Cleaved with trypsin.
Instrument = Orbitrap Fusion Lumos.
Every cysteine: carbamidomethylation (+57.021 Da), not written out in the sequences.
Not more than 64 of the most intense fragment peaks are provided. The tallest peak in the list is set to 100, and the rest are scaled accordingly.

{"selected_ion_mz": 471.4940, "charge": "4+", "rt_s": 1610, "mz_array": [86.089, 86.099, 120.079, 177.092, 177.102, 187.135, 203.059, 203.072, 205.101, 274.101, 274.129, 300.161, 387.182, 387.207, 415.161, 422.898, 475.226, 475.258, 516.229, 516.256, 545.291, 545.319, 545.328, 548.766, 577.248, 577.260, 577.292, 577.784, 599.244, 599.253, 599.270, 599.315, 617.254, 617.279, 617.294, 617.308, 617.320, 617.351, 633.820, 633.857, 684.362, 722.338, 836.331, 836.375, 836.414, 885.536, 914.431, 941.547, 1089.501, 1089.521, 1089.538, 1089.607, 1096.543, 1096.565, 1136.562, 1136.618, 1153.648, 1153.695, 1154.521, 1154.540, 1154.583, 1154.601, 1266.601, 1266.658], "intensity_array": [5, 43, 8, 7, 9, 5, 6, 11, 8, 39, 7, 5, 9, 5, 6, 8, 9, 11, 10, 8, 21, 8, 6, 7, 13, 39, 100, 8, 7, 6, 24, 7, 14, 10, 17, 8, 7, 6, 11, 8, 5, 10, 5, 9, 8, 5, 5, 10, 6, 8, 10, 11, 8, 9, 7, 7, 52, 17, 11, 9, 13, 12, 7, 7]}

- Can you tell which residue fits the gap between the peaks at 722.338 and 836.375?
  The gap amounts to 114.037; the matching residue is asparagine (N) at residue mass 114.043.

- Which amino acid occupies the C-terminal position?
  Lysine, written K.

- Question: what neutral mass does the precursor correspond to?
  Computed: 1881.947 Da. Method: (m/z − 1.00728) × 4.

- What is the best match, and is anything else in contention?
  1. SDALETLGFLNHYQM[Oxidation]K 99%

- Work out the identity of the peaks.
  722.338 = y5; 836.375 = y6; 475.226 = y7++; 1096.543 = y8; 548.766 = y8++; 577.292 = y9++; 1266.658 = y10; 633.820 = y10++; 422.898 = y10+++; 684.362 = y11++; 599.315 = y15+++; 203.072 = b2; 274.101 = b3; 387.182 = b4; 516.229 = b5; 617.279 = b6; 1136.562 = y9-NH3; 599.270 = b6-H2O; 177.102 = internal GF-CO; 205.101 = internal GF; 300.161 = internal DAL; 86.099 = Imm-L/I; 120.079 = Imm-F; 577.784 = y9++ 13C

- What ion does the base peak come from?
  mz=577.292; ion=y9++; description=the last 9 residues (GFLNHYQMK), charge 2+

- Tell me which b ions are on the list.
  b2, b3, b4, b5 and b6.

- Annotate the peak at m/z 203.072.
  The annotation at m/z 203.072 is b2, which stands for the first 2 residues (SD), charge 1+.

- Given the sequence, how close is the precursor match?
  Compared with the calculated m/z (471.4806), the error amounts to +28.5 ppm.